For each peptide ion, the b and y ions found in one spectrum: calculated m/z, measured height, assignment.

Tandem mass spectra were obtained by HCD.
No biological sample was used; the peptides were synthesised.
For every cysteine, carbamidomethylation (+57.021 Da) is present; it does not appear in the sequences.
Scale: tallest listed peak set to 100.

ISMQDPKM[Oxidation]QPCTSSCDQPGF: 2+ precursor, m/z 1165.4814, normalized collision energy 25
223.108/4% y2+;
320.160/100% y3+;
448.219/9% y4+;
460.222/5% b4+;
575.249/57% b5+;
723.277/5% y6+;
810.309/5% y7+;
878.360/71% y15++;
897.341/6% y8+;
941.876/5% b16++;
947.432/7% b8+;
998.388/5% y9+;
999.903/6% y17++;
1005.905/91% b17++;
1065.423/15% y18++;
1075.491/40% b9+;
1082.942/7% b19++;
1255.472/23% y11+;
1755.714/7% y15+

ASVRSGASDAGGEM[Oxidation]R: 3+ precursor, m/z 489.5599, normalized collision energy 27
159.076/19% b2+;
254.613/11% y4++;
283.124/10% y5++;
322.154/12% y2+;
416.201/44% b9++;
508.218/23% y4+;
565.240/100% y5+;
629.337/25% b7+;
636.277/28% y6+;
698.318/14% y14++;
716.369/13% b8+;
751.304/9% y7+;
831.396/49% b9+

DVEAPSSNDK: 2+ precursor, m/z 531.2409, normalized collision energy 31
147.113/3% y1+;
215.103/49% b2+;
262.140/2% y2+;
324.153/28% y6++;
344.145/32% b3+;
376.183/3% y3+;
415.182/6% b4+;
463.215/9% y4+;
550.247/10% y5+;
647.299/100% y6+;
718.337/41% y7+;
847.379/47% y8+

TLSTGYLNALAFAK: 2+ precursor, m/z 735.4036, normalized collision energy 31
147.113/11% y1+;
215.139/100% b2+;
218.150/19% y2+;
302.171/22% b3+;
365.218/26% y3+;
403.219/2% b4+;
436.255/34% y4+;
460.240/3% b5+;
505.787/2% y9++;
549.340/18% y5+;
584.822/3% y11++;
620.377/21% y6+;
623.304/3% b6+;
628.338/5% y12++;
734.420/48% y7+;
736.388/1% b7+;
847.504/55% y8+;
850.430/2% b8+;
921.468/3% b9+;
1010.567/27% y9+;
1067.588/63% y10+;
1168.636/34% y11+;
1255.668/91% y12+

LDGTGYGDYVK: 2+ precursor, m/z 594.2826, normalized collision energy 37
147.113/63% y1+;
229.118/100% b2+;
246.181/46% y2+;
286.140/28% b3+;
372.682/2% y6++;
387.187/2% b4+;
409.245/73% y3+;
444.209/1% b5+;
524.271/23% y4+;
581.293/81% y5+;
744.356/35% y6+;
801.378/90% y7+;
902.425/18% y8+;
959.447/62% y9+;
1074.474/43% y10+

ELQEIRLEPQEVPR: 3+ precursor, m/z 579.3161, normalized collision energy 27
175.119/2% y1+;
243.134/10% b2+;
272.172/7% y2+;
314.674/1% y5++;
363.201/81% y6++;
371.193/3% b3+;
371.240/14% y3+;
385.214/4% b6++;
441.756/1% b7++;
500.283/26% y4+;
506.277/1% b8++;
554.803/1% b9++;
562.315/33% y9++;
618.857/43% y10++;
628.341/10% y5+;
683.378/78% y11++;
725.394/63% y6+;
747.407/100% y12++;
769.420/5% b6+;
803.949/2% y13++;
854.437/2% y7+;
882.504/2% b7+;
967.521/2% y8+;
1011.547/10% b8+;
1365.701/1% b11+

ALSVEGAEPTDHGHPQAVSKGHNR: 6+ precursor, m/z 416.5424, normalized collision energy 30
175.119/21% y1+;
185.128/46% b2+;
213.614/13% y3++;
242.125/18% y4++;
272.160/39% b3+;
289.162/17% y2+;
306.172/10% y5++;
349.688/23% y6++;
365.200/100% y10+++;
371.229/10% b4+;
410.887/13% y11+++;
426.221/13% y3+;
434.741/28% y8++;
475.580/30% y13+++;
483.242/80% y4+;
498.770/21% y9++;
513.922/33% y14+++;
547.297/99% y10++;
547.605/39% y15+++;
579.956/84% y16+++;
611.337/16% y5+;
615.826/16% y11++;
644.337/26% y12++;
698.369/62% y6+;
712.866/24% y13++;
770.380/12% y14++;
797.438/23% y7+;
820.904/9% y15++;
868.475/29% y8+;
1093.586/15% y10+